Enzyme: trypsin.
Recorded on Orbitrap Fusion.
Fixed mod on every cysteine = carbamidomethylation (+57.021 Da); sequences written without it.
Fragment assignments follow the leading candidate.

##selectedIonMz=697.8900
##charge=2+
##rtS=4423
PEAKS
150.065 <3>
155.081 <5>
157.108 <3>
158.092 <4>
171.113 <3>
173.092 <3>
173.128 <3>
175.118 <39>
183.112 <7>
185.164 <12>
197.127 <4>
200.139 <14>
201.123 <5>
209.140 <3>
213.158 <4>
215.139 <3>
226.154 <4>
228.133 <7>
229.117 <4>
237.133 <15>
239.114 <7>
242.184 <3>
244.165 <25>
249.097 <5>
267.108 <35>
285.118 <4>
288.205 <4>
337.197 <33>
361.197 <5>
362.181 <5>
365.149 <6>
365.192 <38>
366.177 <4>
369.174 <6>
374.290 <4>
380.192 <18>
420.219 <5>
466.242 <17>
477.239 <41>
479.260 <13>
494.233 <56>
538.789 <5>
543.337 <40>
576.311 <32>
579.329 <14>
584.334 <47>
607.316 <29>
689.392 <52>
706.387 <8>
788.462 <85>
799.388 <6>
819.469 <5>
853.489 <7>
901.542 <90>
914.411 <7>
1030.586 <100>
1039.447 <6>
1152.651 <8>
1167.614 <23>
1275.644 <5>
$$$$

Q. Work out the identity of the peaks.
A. 175.118 [y1]; 420.219 [y4]; 477.239 [y5]; 576.311 [y6]; 689.392 [y7]; 788.462 [y8]; 901.542 [y9]; 1030.586 [y10]; 228.133 [b2]; 365.192 [b3]; 494.233 [b4]; 607.316 [b5]; 706.387 [b6]; 819.469 [b7]; 157.108 [y1-H2O]; 158.092 [y1-NH3]; 200.139 [a2]; 337.197 [a3]; 466.242 [a4]; 185.164 [internal IV-CO]; 209.140 [internal VH-CO]; 213.158 [internal IV]; 237.133 [internal VH]; 239.114 [internal HE-CO]; 249.097 [internal HE-H2O]; 267.108 [internal HE]; 362.181 [internal HEI-H2O]; 366.177 [internal VHE]; 380.192 [internal HEI]; 479.260 [internal VHEI]

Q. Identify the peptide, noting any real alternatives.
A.
  QVHEIVLVGGSTR [very strong, 99%]

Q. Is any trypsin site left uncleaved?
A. No, none.

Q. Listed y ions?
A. y1, y4, y5, y6, y7, y8, y9 and y10.

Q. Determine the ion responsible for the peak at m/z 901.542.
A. The signal at m/z 901.542 corresponds to y9, namely the last 9 residues (IVLVGGSTR), charge 1+.